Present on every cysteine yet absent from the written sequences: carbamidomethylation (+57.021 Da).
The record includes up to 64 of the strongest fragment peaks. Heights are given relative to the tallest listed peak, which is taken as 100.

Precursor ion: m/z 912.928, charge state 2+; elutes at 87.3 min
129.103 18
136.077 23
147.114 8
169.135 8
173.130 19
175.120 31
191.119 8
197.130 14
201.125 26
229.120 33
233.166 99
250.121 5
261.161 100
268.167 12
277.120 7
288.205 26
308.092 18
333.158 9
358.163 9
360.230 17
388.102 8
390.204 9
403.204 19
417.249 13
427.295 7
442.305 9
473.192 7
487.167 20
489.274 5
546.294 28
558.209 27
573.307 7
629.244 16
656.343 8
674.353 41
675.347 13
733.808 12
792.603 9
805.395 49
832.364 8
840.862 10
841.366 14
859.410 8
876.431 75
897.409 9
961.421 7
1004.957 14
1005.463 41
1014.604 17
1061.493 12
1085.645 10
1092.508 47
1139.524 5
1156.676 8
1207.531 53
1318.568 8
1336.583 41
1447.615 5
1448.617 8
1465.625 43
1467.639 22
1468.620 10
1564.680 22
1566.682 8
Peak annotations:
y_1	175.120
y_2	288.205
y_3	417.249
y_4	546.294
y_5	674.353
y_6	805.395
y_7	876.431
y_9	1092.508
y_10	1207.531
y_11	1336.583
y_12	1465.625
y_13	1564.680
b_2	261.161
b_3	360.230
b_4	489.274
y_5-H2O	656.343
y_7-NH3	859.410
y_11-H2O	1318.568
y_12-H2O	1447.615
a_2	233.166
internal VE-CO	201.125
internal VE	229.120
internal VEE	358.163
internal VEED	473.192
y_12-H2O isotope	1448.617
Ranking:
- FLVEEDSEAMQEELR: 0.99
Modifications: none
Molecular formula: C77H121N19O30S
Explained intensity: 62%
Backbone bonds with an ion: 12 of 14
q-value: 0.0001
Precursor neutral mass: 1823.841 Da
Residues the ladder does not order: F1-L2, S7-E8

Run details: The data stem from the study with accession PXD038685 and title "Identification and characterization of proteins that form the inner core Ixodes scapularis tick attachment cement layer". Species in the dataset: Ixodes scapularis and Oryctolagus cuniculus. The study identifies proteins forming the inner core layer of Ixodes scapularis attachment cement, aiming to find targets whose disruption would prevent tick feeding. Cement was isolated by laser-capture microdissection from cryosections of rabbit skin biopsies at sites where adult female ticks had been attached for 6 h or 24 h, and proteins were identified by LC-MS/MS, with unfed tick mouthparts used for comparison. Protease used: trypsin. Spectra from Q Exactive HF.